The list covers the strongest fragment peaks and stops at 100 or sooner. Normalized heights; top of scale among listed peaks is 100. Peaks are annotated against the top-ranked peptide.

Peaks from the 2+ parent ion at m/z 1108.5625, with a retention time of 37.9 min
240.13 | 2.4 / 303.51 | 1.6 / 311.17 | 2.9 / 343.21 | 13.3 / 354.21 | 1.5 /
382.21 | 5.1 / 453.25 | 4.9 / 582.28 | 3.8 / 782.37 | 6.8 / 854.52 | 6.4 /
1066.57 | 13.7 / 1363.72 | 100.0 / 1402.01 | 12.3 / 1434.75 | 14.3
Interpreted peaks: 343.21 (y3 +PAR) | 854.52 (y8) | 1066.57 (y10 +PD) | 1363.72 (y13 +PAE) | 1434.75 (y14 +A) | 240.13 (b3 +APA) | 311.17 (b4 +A) | 382.21 (b5 +A) | 453.25 (b6 +A) | 782.37 (b9 +AEE) | 354.21 (a5)
Candidates:
- APAAAAAEEAPAEPDVVVVDPAR [90%]
Modifications: none | Molecular formula: C96H154N26O34 | Monoisotopic mass: 2215.1121 Da | Error: -0.7 ppm | Matched intensity: 91% | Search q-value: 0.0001 | Protein match: TRAM domain-containing protein (CHLRE_12g501100v5, A0A2K3D379) | Species: Chlamydomonas reinhardtii | Neutral mass: 2215.110 Da

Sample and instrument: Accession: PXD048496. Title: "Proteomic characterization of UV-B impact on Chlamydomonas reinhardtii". The sample comes from Chlamydomonas reinhardtii. Recorded for this sample: material: cells, membrane-enriched pellet; treatment: control (UV-B blocked); time: 16 h; medium: High Salt Medium. Proteins were cut into peptides with trypsin. Acquired on Q Exactive HF.